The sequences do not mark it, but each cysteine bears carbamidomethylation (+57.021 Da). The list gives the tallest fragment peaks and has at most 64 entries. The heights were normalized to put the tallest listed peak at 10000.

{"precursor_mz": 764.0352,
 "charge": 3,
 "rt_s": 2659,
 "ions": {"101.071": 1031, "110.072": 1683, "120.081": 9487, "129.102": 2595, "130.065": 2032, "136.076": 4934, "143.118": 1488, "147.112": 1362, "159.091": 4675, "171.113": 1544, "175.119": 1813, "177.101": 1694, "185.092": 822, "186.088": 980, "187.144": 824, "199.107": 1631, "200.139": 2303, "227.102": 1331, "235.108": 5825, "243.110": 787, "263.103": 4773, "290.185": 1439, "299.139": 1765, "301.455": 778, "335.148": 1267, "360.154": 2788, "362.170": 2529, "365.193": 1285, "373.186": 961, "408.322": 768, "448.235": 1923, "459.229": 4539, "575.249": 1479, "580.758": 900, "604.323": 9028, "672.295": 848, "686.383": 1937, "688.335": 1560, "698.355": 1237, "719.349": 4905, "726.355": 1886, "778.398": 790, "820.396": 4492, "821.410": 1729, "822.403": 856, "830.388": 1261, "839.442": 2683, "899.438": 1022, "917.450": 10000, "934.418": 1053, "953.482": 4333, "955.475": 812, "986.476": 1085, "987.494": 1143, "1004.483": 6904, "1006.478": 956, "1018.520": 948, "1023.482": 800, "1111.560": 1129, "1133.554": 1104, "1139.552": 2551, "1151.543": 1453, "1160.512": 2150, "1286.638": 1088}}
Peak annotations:
- Imm-Q, 101.071
- Imm-H, 110.072
- Imm-F, 120.081
- Imm-W, 159.091
- int PT-CO, 171.113
- y1, 175.119
- int SP, 185.092
- int PT, 199.107
- a2, 235.108
- b2, 263.103
- y2, 335.148
- b3, 362.170
- int VQH, 365.193
- y3, 448.235
- y8²⁺, 459.229
- y5, 604.323
- y6, 719.349
- b6, 726.355
- y7, 820.396
- b7, 839.442
- y8-H2O, 899.438
- y8, 917.450
- b8, 953.482
- y9-H2O, 986.476
- y9, 1004.483
- a9, 1111.560
- b9, 1139.552
- y10, 1151.543
- b10, 1286.638
First choice: DFVVQHLNWFSPTDGVICR 90%
Modified residues: only the fixed ones; Monoisotopic mass: 2289.1001 Da; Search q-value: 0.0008; From protein: Sushi domain containing 2 (SUSD2, F6QE14); Location: 77-95; Order not fixed by the main ion series: D1-F2, V4-H6, G15-V16

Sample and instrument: Sample source (organism): Equus caballus. Experimental condition: material: embryo (conceptus). Enzymatic digestion was performed using trypsin. Note that the data were acquired on Q Exactive HF with HCD fragmentation.